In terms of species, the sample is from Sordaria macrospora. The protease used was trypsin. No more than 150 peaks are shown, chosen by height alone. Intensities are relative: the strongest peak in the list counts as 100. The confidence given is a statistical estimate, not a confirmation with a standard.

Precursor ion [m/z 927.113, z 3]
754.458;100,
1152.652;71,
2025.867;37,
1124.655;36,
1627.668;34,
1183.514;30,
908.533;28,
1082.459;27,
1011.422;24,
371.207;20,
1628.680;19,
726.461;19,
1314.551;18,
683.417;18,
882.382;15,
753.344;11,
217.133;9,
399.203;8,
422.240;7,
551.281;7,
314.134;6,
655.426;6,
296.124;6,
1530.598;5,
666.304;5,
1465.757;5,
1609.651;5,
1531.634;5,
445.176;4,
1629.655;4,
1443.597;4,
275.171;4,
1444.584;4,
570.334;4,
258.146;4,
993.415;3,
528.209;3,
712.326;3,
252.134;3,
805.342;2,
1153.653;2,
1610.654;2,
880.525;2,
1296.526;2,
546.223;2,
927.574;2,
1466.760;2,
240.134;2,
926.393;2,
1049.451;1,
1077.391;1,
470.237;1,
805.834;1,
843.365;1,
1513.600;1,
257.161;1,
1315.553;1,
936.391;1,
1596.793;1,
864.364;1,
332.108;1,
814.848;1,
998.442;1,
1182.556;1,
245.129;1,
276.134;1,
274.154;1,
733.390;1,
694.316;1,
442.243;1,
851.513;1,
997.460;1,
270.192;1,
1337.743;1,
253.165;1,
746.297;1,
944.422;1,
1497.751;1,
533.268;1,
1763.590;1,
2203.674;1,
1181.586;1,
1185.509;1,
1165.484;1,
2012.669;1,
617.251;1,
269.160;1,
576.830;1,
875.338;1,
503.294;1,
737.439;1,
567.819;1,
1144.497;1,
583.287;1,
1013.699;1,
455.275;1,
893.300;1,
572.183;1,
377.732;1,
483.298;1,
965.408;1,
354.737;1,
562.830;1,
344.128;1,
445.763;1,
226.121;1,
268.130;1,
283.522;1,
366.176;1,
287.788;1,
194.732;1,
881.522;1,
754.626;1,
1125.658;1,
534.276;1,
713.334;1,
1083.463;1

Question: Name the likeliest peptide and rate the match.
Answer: IRVNSIAPGPFPSEMTAEESDEFQK 99%

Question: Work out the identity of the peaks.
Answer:
275.17	y2+
422.24	y3+
551.28	y4+
666.30	y5+
753.34	y6+
882.38	y7+
1011.42	y8+
1082.46	y9+
1183.51	y10+
1314.55	y11+
1443.60	y12+
1530.60	y13+
1627.67	y14+
936.39	y16++
2025.87	y18+
270.19	b2+
483.30	b4+
570.33	b5+
683.42	b6+
754.46	b7+
377.73	b7++
851.51	b8+
908.53	b9+
503.29	b10++
1152.65	b11+
576.83	b11++
1465.76	b14+
733.39	b14++
1596.79	b15+
257.16	y2-H2O+
258.15	y2-NH3+
533.27	y4-H2O+
864.36	y7-H2O+
993.42	y8-H2O+
1165.48	y10-H2O+
1296.53	y11-H2O+
1513.60	y13-NH3+
1609.65	y14-H2O+
805.34	y14-H2O++
253.17	b2-NH3+
737.44	b7-NH3+
445.76	b9-H2O++
567.82	b11-H2O++
655.43	a6+
726.46	a7+
1124.66	a11+
217.13	internal-PF-CO
245.13	internal-PF
252.13	internal-PGP
276.13	internal-FQ
296.12	internal-PSE-H2O
314.13	internal-PSE
332.11	internal-ESD
399.20	internal-PGPF
445.18	internal-PSEM
546.22	internal-PSEMT
583.29	internal-PGPFPS
534.28	y4-H2O+ iso1
1083.46	y9+ iso1
1125.66	a11+ iso1
1153.65	b11+ iso1
1315.55	y11+ iso1
1466.76	b14+ iso1
1610.65	y14-H2O+ iso1
1628.68	y14+ iso1

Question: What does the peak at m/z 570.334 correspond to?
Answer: The peak at m/z 570.334 is assigned to b5+, which represents the first 5 residues (IRVNS), charge 1+.

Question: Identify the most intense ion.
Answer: m/z: 754.458 | Ion: b7+ | Description: the first 7 residues (IRVNSIA), charge 1+

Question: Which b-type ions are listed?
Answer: b2, b4, b5, b6, b7, b8, b9, b10, b11, b14 and b15.

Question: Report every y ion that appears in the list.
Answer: y2, y3, y4, y5, y6, y7, y8, y9, y10, y11, y12, y13, y14, y16 and y18.